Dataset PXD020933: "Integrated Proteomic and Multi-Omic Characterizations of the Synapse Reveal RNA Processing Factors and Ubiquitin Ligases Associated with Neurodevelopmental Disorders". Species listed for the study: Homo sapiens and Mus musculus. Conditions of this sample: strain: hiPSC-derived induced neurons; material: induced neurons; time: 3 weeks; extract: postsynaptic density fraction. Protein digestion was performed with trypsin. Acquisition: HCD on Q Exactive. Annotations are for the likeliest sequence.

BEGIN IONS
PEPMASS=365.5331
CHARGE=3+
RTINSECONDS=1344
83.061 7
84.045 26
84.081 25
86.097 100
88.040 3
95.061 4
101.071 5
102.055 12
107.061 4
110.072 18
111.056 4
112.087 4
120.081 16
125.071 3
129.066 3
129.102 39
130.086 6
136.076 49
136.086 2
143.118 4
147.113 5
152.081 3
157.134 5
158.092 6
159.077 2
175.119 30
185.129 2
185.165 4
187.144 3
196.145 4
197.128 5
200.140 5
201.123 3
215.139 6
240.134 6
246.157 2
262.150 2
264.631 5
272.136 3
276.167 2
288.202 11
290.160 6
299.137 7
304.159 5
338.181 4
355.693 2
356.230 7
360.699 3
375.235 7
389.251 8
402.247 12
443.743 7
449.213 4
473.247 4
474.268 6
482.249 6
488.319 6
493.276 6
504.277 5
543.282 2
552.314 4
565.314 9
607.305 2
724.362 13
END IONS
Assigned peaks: 175.119: y1+ | 288.202: y2+ | 389.251: y3+ | 552.314: y4+ | 724.362: y6+ | 543.282: b5+ | 158.092: y1-NH3+ | 482.249: y8-H2O++ | 215.139: a2+ | 84.045: imm E-H2O | 84.081: imm K-NH3 | 86.097: imm L/I | 88.040: imm D | 102.055: imm E | 112.087: imm R-NH3 | 136.076: imm Y
Sequences that fit: {"LEKGDYTIR": "very high"}
Mods: none
Chemical formula: C48H79N13O16
Bond coverage: 5 of 8
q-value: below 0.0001
Neutral mass: 1093.577 Da